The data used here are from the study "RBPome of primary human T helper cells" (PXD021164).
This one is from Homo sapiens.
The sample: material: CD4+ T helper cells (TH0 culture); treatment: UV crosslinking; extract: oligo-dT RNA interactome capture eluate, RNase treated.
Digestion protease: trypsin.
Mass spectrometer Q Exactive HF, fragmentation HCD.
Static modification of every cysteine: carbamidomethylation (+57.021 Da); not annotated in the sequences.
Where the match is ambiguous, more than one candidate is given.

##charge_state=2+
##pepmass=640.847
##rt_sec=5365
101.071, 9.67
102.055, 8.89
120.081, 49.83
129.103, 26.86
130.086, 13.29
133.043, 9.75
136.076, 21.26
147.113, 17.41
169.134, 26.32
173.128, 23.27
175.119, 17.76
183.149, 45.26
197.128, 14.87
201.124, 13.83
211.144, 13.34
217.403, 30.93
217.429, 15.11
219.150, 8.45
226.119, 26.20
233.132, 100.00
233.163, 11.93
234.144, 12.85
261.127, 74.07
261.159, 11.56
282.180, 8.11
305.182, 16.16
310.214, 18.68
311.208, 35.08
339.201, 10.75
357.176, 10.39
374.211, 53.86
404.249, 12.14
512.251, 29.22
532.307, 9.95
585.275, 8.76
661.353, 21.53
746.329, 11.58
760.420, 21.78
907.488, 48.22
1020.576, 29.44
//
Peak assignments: 147.113 y1 +K, 234.144 y2 +S, 305.182 y3 +A, 404.249 y4 +V, 532.307 y5 +Q, 661.353 y6 +E, 760.420 y7 +V, 907.488 y8 +F, 1020.576 y9 +L, 261.127 b2 +M[Oxidation]L, 374.211 b3 +L, 129.103 y1-H2O, 130.086 y1-NH3, 197.128 b2-CH4SO, 310.214 b3-CH4SO, 233.132 a2, 233.163 LF-CO internal, 261.159 LF internal, 357.176 VEQ internal, 101.071 immonium Q, 102.055 immonium E, 120.081 immonium F
Assignment: M[Oxidation]LLFVEQVASK
Confidence: 99%
Elemental formula: C58H97N13O17S
Share of listed intensity explained: 63%
Bond coverage: 9 of 10
Organism: Homo sapiens
Measured neutral mass: 1279.679 Da